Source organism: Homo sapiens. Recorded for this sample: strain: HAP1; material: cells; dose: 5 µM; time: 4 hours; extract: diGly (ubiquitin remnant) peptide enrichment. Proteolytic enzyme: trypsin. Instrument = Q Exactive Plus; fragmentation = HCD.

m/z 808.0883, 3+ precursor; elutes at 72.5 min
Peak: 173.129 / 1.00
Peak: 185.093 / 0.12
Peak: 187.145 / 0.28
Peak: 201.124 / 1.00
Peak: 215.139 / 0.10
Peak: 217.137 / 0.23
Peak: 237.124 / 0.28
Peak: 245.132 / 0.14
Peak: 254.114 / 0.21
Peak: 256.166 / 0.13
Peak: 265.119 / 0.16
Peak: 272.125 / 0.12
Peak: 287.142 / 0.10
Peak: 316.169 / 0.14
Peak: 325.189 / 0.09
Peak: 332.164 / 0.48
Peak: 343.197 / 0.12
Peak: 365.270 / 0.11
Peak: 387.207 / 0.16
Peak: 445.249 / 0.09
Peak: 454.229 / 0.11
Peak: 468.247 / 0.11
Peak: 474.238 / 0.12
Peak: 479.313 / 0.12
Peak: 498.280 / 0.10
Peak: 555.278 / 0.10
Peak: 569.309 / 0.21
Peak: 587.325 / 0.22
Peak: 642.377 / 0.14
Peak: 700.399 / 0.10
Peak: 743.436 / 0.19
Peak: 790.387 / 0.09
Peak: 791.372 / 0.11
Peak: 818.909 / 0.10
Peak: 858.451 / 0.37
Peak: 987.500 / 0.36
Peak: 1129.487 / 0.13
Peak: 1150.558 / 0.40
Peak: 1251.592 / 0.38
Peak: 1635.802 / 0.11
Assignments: {"173.129": "a2", "185.093": "internal SP", "187.145": "internal LT-CO", "201.124": "b2", "215.139": "internal LT", "217.137": "internal MI-CO", "237.124": "internal TY-CO", "245.132": "internal MI", "254.114": "internal SPS-H2O", "256.166": "internal IAA", "265.119": "internal TY", "272.125": "internal SPS", "316.169": "internal MIA", "332.164": "b3", "343.197": "internal AAIS", "365.270": "y3", "387.207": "internal MIAA", "445.249": "b4", "479.313": "y4", "498.280": "b5-H2O", "569.309": "b6-H2O", "587.325": "b6", "642.377": "y5", "858.451": "y7", "987.500": "y8", "1150.558": "y9", "1635.802": "y14"}
Putative peptide: TVMIAAISPSSLTYEDTYNTLK[+4.0251], confident, 99%
Mods: a SILAC label on K22 | Chemical formula: C107H168[2H]4N24O37S | Error: +5.9 ppm | Intensity explained: 80% | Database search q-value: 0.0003 | Species: Homo sapiens